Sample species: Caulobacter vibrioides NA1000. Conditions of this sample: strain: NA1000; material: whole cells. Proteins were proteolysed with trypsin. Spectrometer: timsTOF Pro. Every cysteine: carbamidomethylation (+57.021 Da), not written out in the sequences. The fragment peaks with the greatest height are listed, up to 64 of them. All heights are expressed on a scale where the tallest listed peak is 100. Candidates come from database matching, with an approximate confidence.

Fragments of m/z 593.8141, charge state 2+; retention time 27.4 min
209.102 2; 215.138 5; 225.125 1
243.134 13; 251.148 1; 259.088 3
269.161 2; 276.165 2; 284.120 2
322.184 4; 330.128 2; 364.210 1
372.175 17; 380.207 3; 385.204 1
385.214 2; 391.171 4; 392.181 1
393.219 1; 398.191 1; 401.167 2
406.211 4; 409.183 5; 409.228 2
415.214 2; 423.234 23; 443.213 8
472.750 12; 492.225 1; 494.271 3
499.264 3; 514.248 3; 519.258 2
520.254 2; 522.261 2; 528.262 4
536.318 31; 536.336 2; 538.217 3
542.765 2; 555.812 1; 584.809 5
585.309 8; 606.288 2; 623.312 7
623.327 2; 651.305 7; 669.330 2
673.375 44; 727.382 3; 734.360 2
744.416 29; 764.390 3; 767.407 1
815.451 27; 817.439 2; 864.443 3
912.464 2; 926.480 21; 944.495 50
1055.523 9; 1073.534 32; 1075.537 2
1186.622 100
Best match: LEEAAHIFTR
Probability correct: 0.99
Error: -0.5 ppm
From protein: Malate synthase (CCNA_01843, A0A0H3C7J5)
Position in protein: 497-506
Neutral mass: 1185.614 Da
Peak annotations: AH internal (209.102) | a2 (215.138) | b2-18 (225.125) | b2 (243.134) | HI internal (251.148) | y2 (276.165) | AHI internal (322.184) | EEA internal (330.128) | b3 (372.175) | EEAA internal (401.167) | y3-17 (406.211) | EAAH internal (409.183) | a4 (415.214) | y3 (423.234) | b4 (443.213) | y8^2+ (472.750) | HIFT internal (499.264) | b5 (514.248) | y9-18^2+ (528.262) | y4 (536.318) | parent-18^2+ (584.809) | a6 (623.312) | b6 (651.305) | y5 (673.375) | y6-17 (727.382) | y6 (744.416) | b7 (764.390) | y7 (815.451) | y8-18 (926.480) | y8 (944.495) | y9-18 (1055.523) | y9 (1073.534) | parent (1186.622)